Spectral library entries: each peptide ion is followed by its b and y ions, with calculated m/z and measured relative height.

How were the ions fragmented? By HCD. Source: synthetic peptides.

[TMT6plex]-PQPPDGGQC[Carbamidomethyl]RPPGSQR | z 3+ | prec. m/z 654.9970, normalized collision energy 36
175.119	340	y(1)+
272.646	20	y(5)++
303.178	20	y(2)+
321.172	70	y(6)++
447.231	20	y(4)+
455.282	529	b(2)+
479.238	10	y(8)++
543.267	10	y(9)++
544.284	60	y(5)+
552.334	10	b(3)+
571.778	20	y(10)++
600.289	999	y(11)++
641.337	420	y(6)+
657.802	90	y(12)++
661.827	170	b(10)++
706.328	70	y(13)++
710.354	20	b(11)++
754.855	340	y(14)++
764.414	350	b(5)+
787.391	40	b(13)++
818.884	30	y(15)++
821.435	40	b(6)+
830.907	50	b(14)++
878.457	60	b(7)+
894.936	160	b(15)++
1006.516	60	b(8)+
1199.570	40	y(11)+

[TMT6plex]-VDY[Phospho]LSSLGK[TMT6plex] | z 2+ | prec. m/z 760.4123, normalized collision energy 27
329.239	230	b(1)+
376.276	90	y(1)+
433.297	250	y(2)+
444.266	340	b(2)+
546.381	60	y(3)+
633.413	60	y(4)+
687.295	50	b(3)+
720.445	999	y(5)+
800.379	60	b(4)+
833.529	30	y(6)+
887.411	30	b(5)+
974.443	10	b(6)+
1076.559	100	y(7)+
1087.527	30	b(7)+
1144.549	30	b(8)+
1191.586	90	y(8)+

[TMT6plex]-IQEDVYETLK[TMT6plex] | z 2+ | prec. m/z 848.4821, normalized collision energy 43
343.254	769	b(1)+
376.276	749	y(1)+
471.313	370	b(2)+
489.360	240	y(2)+
590.407	250	y(3)+
600.355	160	b(3)+
715.382	999	b(4)+
719.450	120	y(4)+
814.451	230	b(5)+
882.513	110	y(5)+
977.514	110	b(6)+
981.582	50	y(6)+
1096.609	30	y(7)+
1106.557	100	b(7)+
1207.604	40	b(8)+
1225.651	20	y(8)+
1353.710	20	y(9)+

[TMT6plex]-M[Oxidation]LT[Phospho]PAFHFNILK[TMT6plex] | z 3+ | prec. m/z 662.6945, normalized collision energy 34
376.276	559	y(1)+
377.206	80	b(1)+
489.360	999	y(2)+
490.290	110	b(2)+
500.811	539	y(6)++
562.264	260	b(7)++
574.345	280	y(7)++
602.444	360	y(3)+
609.863	20	y(8)++
635.798	60	b(8)++
658.390	529	y(9)++
671.304	50	b(3)+
692.820	100	b(9)++
716.487	709	y(4)+
749.362	30	b(10)++
805.904	10	b(11)++
839.394	70	b(5)+
863.555	500	y(5)+
986.462	110	b(6)+
1000.614	60	y(6)+
1147.682	20	y(7)+

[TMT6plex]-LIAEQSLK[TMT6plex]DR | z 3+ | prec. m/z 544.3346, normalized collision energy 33
175.119	559	y(1)+
290.146	20	y(2)+
324.206	20	y(3)++
343.254	120	b(1)+
380.748	20	y(4)++
424.264	30	y(5)++
456.338	110	b(2)+
488.293	460	y(6)++
527.375	170	b(3)+
552.814	20	y(7)++
588.333	120	y(8)++
644.875	290	y(9)++
656.418	300	b(4)+
671.429	100	b(8)++
728.942	999	b(9)++
784.477	40	b(5)+
871.509	30	b(6)+

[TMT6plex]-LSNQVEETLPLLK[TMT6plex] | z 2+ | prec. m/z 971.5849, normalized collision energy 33
343.254	310	b(1)+
376.276	609	y(1)+
430.286	130	b(2)+
489.360	270	y(2)+
544.329	130	b(3)+
602.444	20	y(3)+
672.388	270	b(4)+
699.497	999	y(4)+
756.945	10	y(11)++
771.456	250	b(5)+
812.581	140	y(5)+
900.499	170	b(6)+
913.628	130	y(6)+
1029.541	160	b(7)+
1042.671	100	y(7)+
1130.589	230	b(8)+
1171.714	150	y(8)+
1243.673	280	b(9)+
1270.782	70	y(9)+
1340.726	10	b(10)+
1398.841	20	y(10)+
1453.810	50	b(11)+
1512.883	20	y(11)+
1566.894	40	b(12)+
1599.916	40	y(12)+